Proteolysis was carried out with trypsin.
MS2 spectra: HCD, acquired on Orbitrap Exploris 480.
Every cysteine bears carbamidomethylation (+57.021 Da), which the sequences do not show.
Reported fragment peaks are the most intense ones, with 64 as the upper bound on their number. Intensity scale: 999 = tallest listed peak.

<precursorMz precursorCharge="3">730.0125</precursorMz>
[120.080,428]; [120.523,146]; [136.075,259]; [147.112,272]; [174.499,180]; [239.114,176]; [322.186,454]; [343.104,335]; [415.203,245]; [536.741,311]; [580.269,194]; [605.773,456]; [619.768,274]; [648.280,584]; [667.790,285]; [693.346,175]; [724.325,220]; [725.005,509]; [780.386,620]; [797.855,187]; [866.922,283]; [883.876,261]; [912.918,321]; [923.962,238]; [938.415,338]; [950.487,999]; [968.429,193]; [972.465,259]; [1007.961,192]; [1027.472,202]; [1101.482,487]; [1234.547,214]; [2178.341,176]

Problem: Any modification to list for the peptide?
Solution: Yes, it carries cyclisation to pyroglutamate on the N-terminus.

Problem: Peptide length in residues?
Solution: 18 residues.

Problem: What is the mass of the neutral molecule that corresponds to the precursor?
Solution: Result 2187.016 Da; calc: (m/z − 1.00728) × 3.

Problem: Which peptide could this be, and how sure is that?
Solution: [-17.0265]-QACIDRPNYHGISIEEFR, 99%

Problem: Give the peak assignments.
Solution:
y2	322.186
y4	580.269
y5	693.346
y6	780.386
y8	950.487
y14²⁺	866.922
b3	343.104
b8	938.415
b9	1101.482
b10²⁺	619.768
b11²⁺	648.280
precursor-NH3³⁺	724.325
imm. F	120.080
imm. Y	136.075

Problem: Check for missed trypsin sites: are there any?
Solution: Zero.